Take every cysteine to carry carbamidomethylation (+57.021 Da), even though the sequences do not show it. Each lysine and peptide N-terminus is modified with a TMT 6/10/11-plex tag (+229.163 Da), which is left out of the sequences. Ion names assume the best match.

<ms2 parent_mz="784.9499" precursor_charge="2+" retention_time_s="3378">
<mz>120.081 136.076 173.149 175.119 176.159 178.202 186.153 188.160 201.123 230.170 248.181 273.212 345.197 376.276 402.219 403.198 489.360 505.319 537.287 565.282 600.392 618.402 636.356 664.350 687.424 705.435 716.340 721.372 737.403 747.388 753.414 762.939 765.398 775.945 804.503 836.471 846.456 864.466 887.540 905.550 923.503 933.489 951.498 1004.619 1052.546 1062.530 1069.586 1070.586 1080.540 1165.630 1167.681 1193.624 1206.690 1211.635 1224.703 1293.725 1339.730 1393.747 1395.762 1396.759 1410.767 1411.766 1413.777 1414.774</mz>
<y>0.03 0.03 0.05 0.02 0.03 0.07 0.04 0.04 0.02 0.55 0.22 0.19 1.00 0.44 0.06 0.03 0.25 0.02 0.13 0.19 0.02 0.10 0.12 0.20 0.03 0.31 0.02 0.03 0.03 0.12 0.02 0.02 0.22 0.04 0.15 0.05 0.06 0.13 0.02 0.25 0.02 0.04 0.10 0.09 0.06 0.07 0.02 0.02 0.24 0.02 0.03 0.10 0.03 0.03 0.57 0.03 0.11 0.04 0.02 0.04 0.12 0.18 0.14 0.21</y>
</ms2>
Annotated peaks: y1+ +K 376.276, y2+ +I 489.360, y3+ +E 618.402, y4+ +S 705.435, y5+ +V 804.503, y6+ +T 905.550, y7+ +V 1004.619, y8+ +Y 1167.681, y9+ +G 1224.703, b1+ +N[Deamidated] 345.197, b2+ +G 402.219, b3+ +Y 565.282, b4+ +V 664.350, b5+ +T 765.398, b6+ +V 864.466, b7+ +S 951.498, b8+ +E 1080.540, b9+ +I 1193.624, y3-H2O+ 600.392, y4-H2O+ 687.424, y6-H2O+ 887.540, y9-H2O+ 1206.690, b5-H2O+ 747.388, b6-H2O+ 846.456, b7-H2O+ 933.489, b8-H2O+ 1062.530, a3+ 537.287, a4+ 636.356, a5+ 737.403, a6+ 836.471, a7+ 923.503, a8+ 1052.546, a9+ 1165.630, p-H2O++ 775.945, internal-VT 201.123, Imm-Y 136.076, intact tag 230.170
Top hit: N[Deamidated]GYVTVSEIK
Reliability: 99%
Formula: C65[13C]8H119N13[15N]2O22; Calculated mass: 1567.8863 Da; Precursor error: -0.7 ppm; Share of listed intensity explained: 77%; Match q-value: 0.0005; Organism: Mus musculus; Order not shown by the fragments: none

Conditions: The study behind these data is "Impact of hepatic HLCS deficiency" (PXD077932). Sample origin: Mus musculus. Experimental condition: run type: fraction series; material: liver; genotype: Hlcs floxed; time: 24 h fasted; tmt mix: eGFP-injected control and iCre-injected Hlcs liver knockout; fraction: 13. Digestion enzyme: trypsin. Note that the data were acquired on Orbitrap Fusion Lumos with HCD fragmentation.